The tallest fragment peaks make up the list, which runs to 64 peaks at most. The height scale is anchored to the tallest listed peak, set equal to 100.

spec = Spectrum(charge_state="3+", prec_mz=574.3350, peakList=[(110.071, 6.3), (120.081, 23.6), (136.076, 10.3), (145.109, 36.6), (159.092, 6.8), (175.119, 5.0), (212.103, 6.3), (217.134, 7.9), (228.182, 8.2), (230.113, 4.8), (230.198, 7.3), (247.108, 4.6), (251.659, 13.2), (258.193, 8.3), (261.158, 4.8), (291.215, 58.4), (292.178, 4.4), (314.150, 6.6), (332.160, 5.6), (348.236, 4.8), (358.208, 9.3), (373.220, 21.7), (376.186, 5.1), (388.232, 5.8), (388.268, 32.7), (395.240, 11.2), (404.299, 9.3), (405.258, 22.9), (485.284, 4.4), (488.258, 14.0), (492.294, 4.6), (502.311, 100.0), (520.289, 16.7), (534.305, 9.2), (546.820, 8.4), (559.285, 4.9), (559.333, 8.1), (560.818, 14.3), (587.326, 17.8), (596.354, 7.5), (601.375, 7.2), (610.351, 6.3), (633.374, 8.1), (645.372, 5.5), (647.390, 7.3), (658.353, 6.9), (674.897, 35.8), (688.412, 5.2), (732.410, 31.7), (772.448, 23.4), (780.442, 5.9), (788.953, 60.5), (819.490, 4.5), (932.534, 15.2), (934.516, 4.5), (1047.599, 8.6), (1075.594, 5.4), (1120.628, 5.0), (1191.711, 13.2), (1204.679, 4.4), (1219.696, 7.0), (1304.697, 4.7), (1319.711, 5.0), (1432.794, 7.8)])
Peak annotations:
m/z 120.081: imm(F)
m/z 145.109: intact tag
m/z 212.103: PN internal
m/z 230.198: a1
m/z 251.659: y3(2+)
m/z 258.193: b1
m/z 261.158: FL internal
m/z 291.215: y1
m/z 314.150: PFS-H2O internal
m/z 332.160: PFS internal
m/z 373.220: b2
m/z 376.186: DFL internal
m/z 388.232: y2-NH3
m/z 395.240: b5(2+)
m/z 405.258: y2
m/z 485.284: y3-NH3
m/z 488.258: RPFS internal
m/z 492.294: a3
m/z 502.311: y3
m/z 520.289: b3
m/z 560.818: b8(2+)
m/z 601.375: y4
m/z 610.351: b9(2+)
m/z 633.374: b4
m/z 674.897: y10(2+)
m/z 688.412: y5
m/z 732.410: y11(2+)
m/z 772.448: b5-NH3
m/z 932.534: y7
m/z 1120.628: b8
m/z 1219.696: b9
Top hit: [iTRAQ4plex]-LDFLRPFSVPNK[iTRAQ4plex]
Posterior probability: 99%
Formula: C76[13C]6H129N19[15N]2O19; Calculated monoisotopic mass: 1719.9916 Da; Precursor mass error: -4.9 ppm; Cleavages seen: 10 of 11; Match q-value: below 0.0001; Protein's organism: Mus musculus; Observed mass: 1719.983 Da; Stretches of unproven order: P6-F7

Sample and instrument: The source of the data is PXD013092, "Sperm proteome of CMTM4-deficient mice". The sample derives from Mus musculus. Experimental condition: material: sperm; itraq mix: Cmtm4 knockout and wild type. Protein cleavage by trypsin. The experiment used Q Exactive as its mass spectrometer.